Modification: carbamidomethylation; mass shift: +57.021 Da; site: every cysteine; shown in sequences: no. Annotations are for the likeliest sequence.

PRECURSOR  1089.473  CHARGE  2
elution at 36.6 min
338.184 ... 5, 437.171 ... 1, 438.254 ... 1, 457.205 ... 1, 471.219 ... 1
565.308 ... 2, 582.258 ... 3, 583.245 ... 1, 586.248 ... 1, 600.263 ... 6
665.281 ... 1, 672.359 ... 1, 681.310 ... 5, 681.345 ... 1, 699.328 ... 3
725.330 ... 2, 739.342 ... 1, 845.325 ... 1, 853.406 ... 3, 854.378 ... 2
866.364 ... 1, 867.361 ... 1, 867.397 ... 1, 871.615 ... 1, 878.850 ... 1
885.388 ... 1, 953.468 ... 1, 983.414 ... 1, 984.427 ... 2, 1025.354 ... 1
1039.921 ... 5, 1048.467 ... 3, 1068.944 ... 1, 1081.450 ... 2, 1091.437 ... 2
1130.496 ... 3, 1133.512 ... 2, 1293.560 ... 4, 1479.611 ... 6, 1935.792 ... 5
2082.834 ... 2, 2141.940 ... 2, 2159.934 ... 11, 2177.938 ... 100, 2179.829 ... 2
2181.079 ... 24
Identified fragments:
mz,ion
338.184,y2
565.308,y4
725.330,y5
854.378,y6
983.414,y7
1130.496,y8
1293.560,y9
1479.611,y11
1935.792,y15
600.263,b5
699.328,b6
885.388,b8
1048.467,b9
582.258,b5-H2O
583.245,b5-NH3
681.310,b6-H2O
867.397,b8-H2O
2177.938,parent
457.205,internal-NDQV
471.219,internal-INDQ
Peptide: EINDQVGEYFEECQVYR
Probability correct: 0.99
Modifications: only the fixed ones | Calculated monoisotopic mass: 2176.9371 Da | Matched intensity: 67% | Bonds covered: 10 of 16 | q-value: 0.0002 | Termini: one end was not made by the enzyme

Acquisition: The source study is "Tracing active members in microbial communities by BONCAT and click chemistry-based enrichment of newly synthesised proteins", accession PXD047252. Species in the dataset: Saccharomyces cerevisiae and Escherichia coli str. K-12 substr. W3110. The sample: extract: newly synthesised protein eluate (amino acid-blocked streptavidin beads). Protein digestion was performed with trypsin. Acquisition was done on Bruker Daltonics timsTOF series.